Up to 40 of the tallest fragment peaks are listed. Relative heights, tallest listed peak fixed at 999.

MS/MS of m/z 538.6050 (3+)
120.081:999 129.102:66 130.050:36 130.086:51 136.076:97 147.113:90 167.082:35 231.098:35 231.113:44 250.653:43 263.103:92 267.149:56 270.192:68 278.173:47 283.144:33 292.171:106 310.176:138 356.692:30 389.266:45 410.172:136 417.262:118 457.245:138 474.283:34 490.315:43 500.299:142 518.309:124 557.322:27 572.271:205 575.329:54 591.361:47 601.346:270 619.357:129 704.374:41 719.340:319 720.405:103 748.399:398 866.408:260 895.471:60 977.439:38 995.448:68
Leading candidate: RLFTTEFFDFYK
Match probability: 99%
Formula: C80H108N16O20
Error: +0.4 ppm
Matched intensity: 89%
Backbone bonds with an ion: 10 of 11
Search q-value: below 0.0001
Protein: FI07923p (Karybeta3, Q9VN44)
Location: 65-76
Species: Drosophila melanogaster
Neutral mass: 1612.793 Da
Marked peaks: imm. F (120.08), y(1)-18 (129.10), y(1)-17 (130.09), imm. Y (136.08), y(1) (147.11), internal TE (231.10), b(4)-18^2 (250.65), internal FD (263.10), b(2) (270.19), y(2) (310.18), a(3) (389.27), internal FFD (410.17), b(3) (417.26), y(3) (457.25), a(4) (490.32), b(4)-18 (500.30), b(4) (518.31), y(4) (572.27), a(5) (591.36), b(5)-18 (601.35), b(5) (619.36), y(5) (719.34), a(6) (720.41), b(6) (748.40), y(6) (866.41), b(7) (895.47), y(7)-18 (977.44), y(7) (995.45)

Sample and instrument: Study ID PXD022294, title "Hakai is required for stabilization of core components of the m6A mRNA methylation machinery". The biological material was derived from Drosophila melanogaster. Sample details: strain: S2R+; material: cells; genotype: control knockdown (lacZ dsRNA). Enzyme: trypsin. Precursors were fragmented using HCD; instrument: Q Exactive Plus.